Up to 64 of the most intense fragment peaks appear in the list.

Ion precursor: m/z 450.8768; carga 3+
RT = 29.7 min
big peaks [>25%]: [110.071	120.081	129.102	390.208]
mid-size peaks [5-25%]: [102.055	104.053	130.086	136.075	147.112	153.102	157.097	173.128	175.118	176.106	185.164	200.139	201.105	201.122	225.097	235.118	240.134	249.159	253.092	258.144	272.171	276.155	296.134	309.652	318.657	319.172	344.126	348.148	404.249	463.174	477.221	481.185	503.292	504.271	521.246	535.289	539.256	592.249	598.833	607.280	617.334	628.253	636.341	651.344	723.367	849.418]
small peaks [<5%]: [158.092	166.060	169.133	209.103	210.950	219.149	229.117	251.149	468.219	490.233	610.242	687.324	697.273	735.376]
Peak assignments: 147.112 y1 +K | 276.155 y2 +E | 404.249 y3 +K | 535.289 y4 +M | 636.341 y5 +T | 723.367 y6 +S | 607.280 y10^2 | 235.118 b2 +HP | 481.185 b4 +MD | 628.253 b5 +F | 129.102 y1-H2O | 130.086 y1-NH3 | 258.144 y2-H2O | 348.148 b3-H2O | 463.174 b4-H2O | 610.242 b5-H2O | 697.273 b6-H2O | 344.126 int(PMD) | 490.233 int(TMKE) | 102.055 imm E | 104.053 imm M | 110.071 imm H | 120.081 imm F
Shortlist:
* HPMDFSTMKEK [0.99]
Formula: C58H91N15O18S2; Calculated mass: 1349.6108 Da; Precursor error: -1.6 ppm; Share of listed intensity explained: 53%; Protein match: Bromodomain-containing protein 7 (BRD7, Q9NPI1); Species: Homo sapiens; Measured neutral mass: 1349.609 Da; Order taken from the database: M3-D4

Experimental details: This sample is of Homo sapiens origin. Sample conditions: method: strong cation exchange fractionation; extract: strong cation exchange peptide fraction; fraction: SCX fraction X. For digestion, trypsin was used. Precursors were fragmented using HCD.